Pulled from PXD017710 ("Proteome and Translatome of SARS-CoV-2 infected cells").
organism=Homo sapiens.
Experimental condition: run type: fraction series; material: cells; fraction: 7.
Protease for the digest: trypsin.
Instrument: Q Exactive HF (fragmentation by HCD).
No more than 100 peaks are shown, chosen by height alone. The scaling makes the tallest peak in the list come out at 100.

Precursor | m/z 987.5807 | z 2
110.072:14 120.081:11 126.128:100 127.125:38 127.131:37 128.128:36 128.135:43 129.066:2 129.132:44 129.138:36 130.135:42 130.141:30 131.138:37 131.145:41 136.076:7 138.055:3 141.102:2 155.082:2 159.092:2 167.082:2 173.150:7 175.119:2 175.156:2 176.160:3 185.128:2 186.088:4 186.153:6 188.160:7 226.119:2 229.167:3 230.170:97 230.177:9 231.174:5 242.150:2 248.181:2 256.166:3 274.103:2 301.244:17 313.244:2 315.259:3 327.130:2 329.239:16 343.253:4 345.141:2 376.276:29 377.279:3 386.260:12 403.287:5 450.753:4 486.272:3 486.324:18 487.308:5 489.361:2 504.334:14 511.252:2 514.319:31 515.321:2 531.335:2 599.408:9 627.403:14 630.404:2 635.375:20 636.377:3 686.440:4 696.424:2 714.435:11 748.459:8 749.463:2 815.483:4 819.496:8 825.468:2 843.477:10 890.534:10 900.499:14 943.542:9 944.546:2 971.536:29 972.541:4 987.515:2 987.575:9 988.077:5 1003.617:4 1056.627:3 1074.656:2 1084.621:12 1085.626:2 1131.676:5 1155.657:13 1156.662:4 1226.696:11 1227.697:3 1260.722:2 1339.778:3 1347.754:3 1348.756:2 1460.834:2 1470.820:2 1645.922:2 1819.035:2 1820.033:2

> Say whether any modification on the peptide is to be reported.
Yes: a TMT 6/10/11-plex tag on the N-terminus and a TMT 6/10/11-plex tag on K15.

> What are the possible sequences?
#1 (tmt)-VGQLSEGAIAAIMQK(tmt) (99%)

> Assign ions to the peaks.
126.128 tag reporter, 230.170 cleaved tag, 129.132 tag reporter, 128.135 tag reporter, 130.135 tag reporter, 131.145 tag reporter, 127.125 tag reporter, 131.138 tag reporter, 127.131 tag reporter, 129.138 tag reporter, 128.128 tag reporter, 514.319 b3, 130.141 tag reporter, 376.276 y1, 971.536 b8, 635.375 y3, 486.324 a3, 301.244 a1, 329.239 b1, 627.403 b4, 900.499 b7, 504.334 y2, 1155.657 b10, 1084.621 b9, 386.260 b2, 1226.696 b11, 714.435 b5, 890.534 y6, 843.477 b6, 943.542 a8, 987.575 prec²⁺, 599.408 a4, 819.496 y5, 748.459 y4, 231.174 cleaved tag 13C, 487.308 y2-NH3, 1131.676 y9, 988.077 prec²⁺ 13C, 972.541 b8 13C, 186.088 GQ internal, 815.483 a6, 686.440 a5, 1156.662 b10 13C, 1003.617 y7, 1347.754 y11, 1227.697 b11 13C, 1056.627 a9, 377.279 y1 13C, 636.377 y3 13C, 1339.778 b12, 256.166 AIA internal, 696.424 b5-H2O, 515.321 b3 13C, 242.150 QL internal, 1085.626 b9 13C, 944.546 a8 13C, 274.103 SEG internal, 1260.722 y10, 1645.922 y14, 129.066 GA internal, 1348.756 y11 13C, 185.128 AI internal, 1460.834 y12, 1074.656 y8, 1470.820 b13, 345.141 SEGA internal, 825.468 b6-H2O, 749.463 y4 13C

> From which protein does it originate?
Replication protein A 70 kDa DNA-binding subunit (RPA1, P27694), residues 2 to 16.

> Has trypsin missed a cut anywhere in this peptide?
None present.

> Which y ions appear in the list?
y1, y2, y3, y4, y5, y6, y7, y8, y9, y10, y11, y12 and y14.